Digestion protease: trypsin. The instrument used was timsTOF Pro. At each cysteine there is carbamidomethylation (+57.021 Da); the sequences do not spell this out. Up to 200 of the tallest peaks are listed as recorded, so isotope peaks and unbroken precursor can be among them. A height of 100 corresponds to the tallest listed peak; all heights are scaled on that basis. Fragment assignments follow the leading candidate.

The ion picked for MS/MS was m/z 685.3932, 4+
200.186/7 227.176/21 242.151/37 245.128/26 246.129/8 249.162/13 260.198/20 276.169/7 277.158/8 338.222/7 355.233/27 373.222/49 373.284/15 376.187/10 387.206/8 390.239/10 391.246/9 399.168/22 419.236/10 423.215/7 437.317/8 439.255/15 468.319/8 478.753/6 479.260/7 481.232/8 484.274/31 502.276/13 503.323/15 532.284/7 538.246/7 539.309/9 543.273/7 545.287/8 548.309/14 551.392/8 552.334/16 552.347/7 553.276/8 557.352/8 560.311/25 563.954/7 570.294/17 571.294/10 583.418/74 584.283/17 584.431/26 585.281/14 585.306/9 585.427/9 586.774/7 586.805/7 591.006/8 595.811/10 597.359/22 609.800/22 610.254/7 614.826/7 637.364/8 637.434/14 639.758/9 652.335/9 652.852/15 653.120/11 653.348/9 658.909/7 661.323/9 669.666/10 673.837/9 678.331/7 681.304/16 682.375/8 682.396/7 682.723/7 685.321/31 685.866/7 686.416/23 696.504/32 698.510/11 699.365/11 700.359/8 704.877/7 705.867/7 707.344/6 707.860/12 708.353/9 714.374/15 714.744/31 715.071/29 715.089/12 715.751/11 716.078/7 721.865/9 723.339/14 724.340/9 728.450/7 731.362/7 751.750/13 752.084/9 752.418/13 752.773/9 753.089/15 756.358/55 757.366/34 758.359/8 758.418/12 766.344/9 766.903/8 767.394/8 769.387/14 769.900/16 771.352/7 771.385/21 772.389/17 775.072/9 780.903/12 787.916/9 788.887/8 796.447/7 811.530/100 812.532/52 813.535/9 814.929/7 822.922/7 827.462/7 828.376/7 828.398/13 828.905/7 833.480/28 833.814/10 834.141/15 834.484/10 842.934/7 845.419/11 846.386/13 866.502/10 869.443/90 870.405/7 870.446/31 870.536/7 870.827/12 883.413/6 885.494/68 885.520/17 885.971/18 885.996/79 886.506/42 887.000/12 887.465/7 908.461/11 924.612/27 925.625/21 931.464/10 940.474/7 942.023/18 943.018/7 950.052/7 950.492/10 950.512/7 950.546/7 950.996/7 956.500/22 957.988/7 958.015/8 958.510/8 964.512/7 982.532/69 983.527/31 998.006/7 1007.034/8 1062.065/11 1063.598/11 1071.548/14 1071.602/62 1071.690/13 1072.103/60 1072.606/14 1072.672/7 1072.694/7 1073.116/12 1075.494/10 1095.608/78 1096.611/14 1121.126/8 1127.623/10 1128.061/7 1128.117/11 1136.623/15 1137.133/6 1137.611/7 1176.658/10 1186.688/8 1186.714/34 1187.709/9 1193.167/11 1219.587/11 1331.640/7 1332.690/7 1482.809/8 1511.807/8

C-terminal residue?
It is lysine (K).

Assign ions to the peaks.
260.20	y2
373.28	y3
583.42	y5
696.50	y6
811.53	y7
924.61	y8
1071.69	y9
1186.71	y10
885.49	y15²⁺
682.38	y17³⁺
1071.60	y18²⁺
242.15	b2
355.23	b3
468.32	b4
597.36	b5
964.51	b16²⁺
376.19	internal DFI
399.17	internal PWD
437.32	internal IPIL
439.26	internal IDIP
484.27	internal QLLE
584.28	internal PWDGK
771.35	internal PFQPWD
812.53	y7 iso1
813.54	y7 iso2
886.00	y15²⁺ iso1
1072.10	y18²⁺ iso1
1072.61	y18²⁺ iso2
1073.12	y18²⁺ iso3
1187.71	y10 iso1

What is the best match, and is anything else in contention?
LQLLEPFQPWDGKDFIDIPILIK
Reliability: very likely, 90%
Other possibilities: none found
Probable co-eluting peptide: YLLLLADFFEK (2+), giving b2 277.16, b3 390.24, b4 503.32, y4 570.29, y5 685.32, y6 756.36, y7 869.44, y8 982.53, y9 1095.61, b9 1096.61